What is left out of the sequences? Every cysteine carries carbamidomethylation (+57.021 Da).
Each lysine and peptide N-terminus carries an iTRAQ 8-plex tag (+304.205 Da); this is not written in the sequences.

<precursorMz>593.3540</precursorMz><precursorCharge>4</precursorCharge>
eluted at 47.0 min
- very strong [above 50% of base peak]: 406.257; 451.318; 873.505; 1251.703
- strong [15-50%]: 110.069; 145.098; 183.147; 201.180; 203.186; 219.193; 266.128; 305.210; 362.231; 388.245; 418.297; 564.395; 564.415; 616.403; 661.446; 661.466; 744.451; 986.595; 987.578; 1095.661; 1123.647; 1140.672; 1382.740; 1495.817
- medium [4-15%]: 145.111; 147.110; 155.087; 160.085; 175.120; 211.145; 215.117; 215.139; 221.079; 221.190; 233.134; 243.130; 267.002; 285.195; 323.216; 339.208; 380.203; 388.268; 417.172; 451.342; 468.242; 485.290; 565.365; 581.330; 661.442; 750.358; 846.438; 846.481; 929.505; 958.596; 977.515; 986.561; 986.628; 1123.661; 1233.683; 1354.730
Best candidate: TPLQELHQMILTPIK
P(correct): 0.99
Other possibilities: none close
Molecular formula: C94[13C]14H184N26[15N]2O28S
Backbone bonds with an ion: 12 of 14
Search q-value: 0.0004
Interpreted peaks: 451.318 (y1), 1251.703 (b8), 406.257 (b1), 873.505 (b5), 110.069 (immonium H), 1382.740 (b9), 564.395 (y2), 1123.647 (b7), 661.446 (y3), 986.595 (b6), 183.147 (internal PL-28), 305.210 (cleaved tag), 616.403 (b3), 1495.817 (b10), 744.451 (b4), 581.330 (internal PLQEL), 211.145 (internal PL), 215.139 (internal LT), 1233.683 (b8-18), 846.481 (b12-18^2), 468.242 (internal PLQE)

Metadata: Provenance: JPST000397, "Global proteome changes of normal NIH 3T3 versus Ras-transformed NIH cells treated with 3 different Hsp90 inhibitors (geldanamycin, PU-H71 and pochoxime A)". Sample origin: Mus musculus. Recorded for this sample: material: cultured fibroblast cells; time: 24 h treatment; medium: DMEM with 10% fetal bovine serum; mixed in run: normal NIH-3T3 and Ras-transformed NIH-3T3 cells treated with vehicle (DMSO), geldanamycin, PU-H71 or pochoxime A. Protease for the digest: trypsin. Measurements were performed with TripleTOF 5600 as the instrument.